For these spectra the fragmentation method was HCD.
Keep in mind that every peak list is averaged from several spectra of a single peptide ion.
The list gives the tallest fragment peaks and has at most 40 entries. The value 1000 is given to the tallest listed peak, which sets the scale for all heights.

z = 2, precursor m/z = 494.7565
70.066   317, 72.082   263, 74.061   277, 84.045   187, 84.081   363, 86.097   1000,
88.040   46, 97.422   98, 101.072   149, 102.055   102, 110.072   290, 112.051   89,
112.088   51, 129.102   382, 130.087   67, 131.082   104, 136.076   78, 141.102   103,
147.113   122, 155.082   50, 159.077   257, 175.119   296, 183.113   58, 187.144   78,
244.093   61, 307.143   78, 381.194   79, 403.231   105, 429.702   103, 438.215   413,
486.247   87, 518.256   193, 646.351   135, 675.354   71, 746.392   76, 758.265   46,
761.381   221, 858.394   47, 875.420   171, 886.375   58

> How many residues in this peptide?
The peptide has 8 residues.

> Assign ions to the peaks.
{"86.097": "imm L/I", "438.215": "y7++", "84.081": "imm K-NH3", "175.119": "y1", "72.082": "imm V", "761.381": "y6", "518.256": "y4", "84.045": "imm E-H2O", "875.420": "y7", "646.351": "y5", "403.231": "y3", "429.702": "y7-NH3++", "102.055": "imm E", "486.247": "precursor-NH3++", "381.194": "y6++", "112.088": "imm R-NH3", "858.394": "y7-NH3", "88.040": "imm D"}

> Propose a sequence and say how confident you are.
1. INDKDVER, very strong

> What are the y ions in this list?
y1, y3, y4, y5, y6 and y7.

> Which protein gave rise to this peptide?
Peptidoglycan D,D-transpeptidase MrdA (mrdA, P0AD65), residues 182 to 189.

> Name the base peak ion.
The identity of the m/z 86.097 peak is imm L/I: the immonium ion of leucine or isoleucine.

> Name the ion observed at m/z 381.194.
The peak at m/z 381.194 is the ion y6++, which here means the last 6 residues (DKDVER), charge 2+.